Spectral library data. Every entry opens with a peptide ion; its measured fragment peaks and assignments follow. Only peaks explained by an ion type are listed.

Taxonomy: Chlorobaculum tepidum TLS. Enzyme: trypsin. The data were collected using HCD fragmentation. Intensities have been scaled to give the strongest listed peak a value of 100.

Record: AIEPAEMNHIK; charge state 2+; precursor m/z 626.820
BEGIN PEAKS
185.128 92 "b2"
260.196 15 "y2"
340.186 42 "internal IEP"
397.256 32 "y3"
470.240 30 "y8²⁺"
470.741 34 "y8²⁺ isotope"
642.337 38 "y5"
680.282 29 "internal PAEMNH"
842.423 44 "y7"
939.471 100 "y8"
1050.498 23 "y9-H2O"
1068.513 32 "y9"
END PEAKS
Estimated probability: 99%

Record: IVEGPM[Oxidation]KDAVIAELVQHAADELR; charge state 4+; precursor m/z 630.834
BEGIN PEAKS
185.128 9 "internal IA"
185.164 100 "a2"
201.087 9 "internal AE"
213.159 31 "b2"
288.203 29 "y2"
314.171 23 "internal IAE"
406.206 24 "y7²⁺"
413.238 12 "internal VIAE"
417.246 31 "y3"
479.238 13 "b9²⁺"
519.770 16 "y9²⁺"
559.253 9 "internal PM[Oxidation]KDA"
576.312 18 "y10²⁺"
603.311 15 "y5"
640.835 18 "y11²⁺"
674.345 66 "y6"
676.351 71 "y12²⁺"
732.895 31 "y13²⁺"
770.061 13 "y21³⁺"
811.405 74 "y7"
875.462 9 "y16²⁺"
922.437 23 "y8-NH3"
939.464 44 "y8"
957.472 38 "b9"
992.536 13 "b10-CH4SO"
1038.533 34 "y9"
1056.537 32 "b10"
1351.702 13 "y12"
END PEAKS
Estimated probability: 99%

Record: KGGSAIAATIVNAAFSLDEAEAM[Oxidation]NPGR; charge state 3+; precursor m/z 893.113
BEGIN PEAKS
186.087 20 "internal NA"
201.123 19 "internal SL"
235.107 22 "internal FS"
329.193 66 "y3"
426.750 42 "b10-H2O²⁺"
435.755 25 "b10²⁺"
443.235 55 "y4"
485.288 21 "b11²⁺"
526.272 19 "y5-CH4SO"
542.309 20 "b12²⁺"
577.830 83 "b13²⁺"
590.270 27 "y5"
597.311 29 "y6-CH4SO"
656.371 34 "b8"
661.307 48 "y6"
726.351 25 "y7-CH4SO"
739.410 40 "b9-H2O"
757.421 54 "b9"
790.353 52 "y7"
797.388 31 "y8-CH4SO"
852.491 34 "b10-H2O"
861.389 53 "y8"
870.504 100 "b10"
926.430 50 "y9-CH4SO"
969.570 40 "b11"
990.431 32 "y9"
1041.458 79 "y10-CH4SO"
1105.456 58 "y10"
1154.538 28 "y11-CH4SO"
1218.541 31 "y11"
1225.689 39 "b14"
1241.578 50 "y12-CH4SO"
1305.569 47 "y12"
1388.645 35 "y13-CH4SO"
1452.635 34 "y13"
END PEAKS
Estimated probability: 99%